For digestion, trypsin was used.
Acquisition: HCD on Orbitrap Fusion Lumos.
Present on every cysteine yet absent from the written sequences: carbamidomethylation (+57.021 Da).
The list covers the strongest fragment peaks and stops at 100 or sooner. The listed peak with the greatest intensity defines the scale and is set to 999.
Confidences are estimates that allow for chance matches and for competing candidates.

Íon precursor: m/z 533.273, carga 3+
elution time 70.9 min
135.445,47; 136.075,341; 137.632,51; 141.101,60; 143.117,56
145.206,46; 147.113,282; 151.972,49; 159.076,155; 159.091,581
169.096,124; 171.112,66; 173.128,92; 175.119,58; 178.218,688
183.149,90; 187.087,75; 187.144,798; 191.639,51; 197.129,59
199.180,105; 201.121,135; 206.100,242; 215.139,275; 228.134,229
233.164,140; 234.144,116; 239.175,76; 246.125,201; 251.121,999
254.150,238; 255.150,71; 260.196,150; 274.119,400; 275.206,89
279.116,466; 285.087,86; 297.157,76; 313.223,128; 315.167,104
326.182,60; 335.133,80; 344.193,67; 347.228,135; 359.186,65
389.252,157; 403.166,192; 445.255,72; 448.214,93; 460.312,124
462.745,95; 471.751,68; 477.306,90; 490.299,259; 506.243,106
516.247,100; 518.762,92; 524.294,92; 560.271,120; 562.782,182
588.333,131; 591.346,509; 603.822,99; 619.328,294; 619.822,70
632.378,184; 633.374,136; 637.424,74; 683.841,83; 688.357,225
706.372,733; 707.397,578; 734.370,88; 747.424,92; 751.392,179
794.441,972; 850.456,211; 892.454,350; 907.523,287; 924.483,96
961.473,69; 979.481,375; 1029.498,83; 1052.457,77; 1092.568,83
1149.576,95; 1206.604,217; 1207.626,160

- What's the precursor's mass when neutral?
  1596.797 Da, where the mass equals 3 times (m/z − 1.00728).

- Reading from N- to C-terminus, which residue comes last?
  Lysine (K)

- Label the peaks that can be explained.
  147.113 = y1, 389.252 = y2, 490.299 = y3, 591.346 = y4, 979.481 = y7, 1092.568 = y8, 1206.604 = y10, 279.116 = b2, 506.243 = b5, 619.328 = b6, 961.473 = y7-H2O, 688.357 = b7-H2O, 251.121 = a2, 228.134 = internal IGG, 315.167 = internal GGLS, 560.271 = internal DTTK[+114.0429], 159.091 = imm(W)

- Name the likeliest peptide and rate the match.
  MFIGGLSWDTTK[+114.0429]K (prob. 0.98)

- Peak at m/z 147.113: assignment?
  The peak at m/z 147.113 belongs to y1, i.e. the last residue (K), charge 1+.

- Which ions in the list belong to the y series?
  y1, y2, y3, y4, y7, y8 and y10.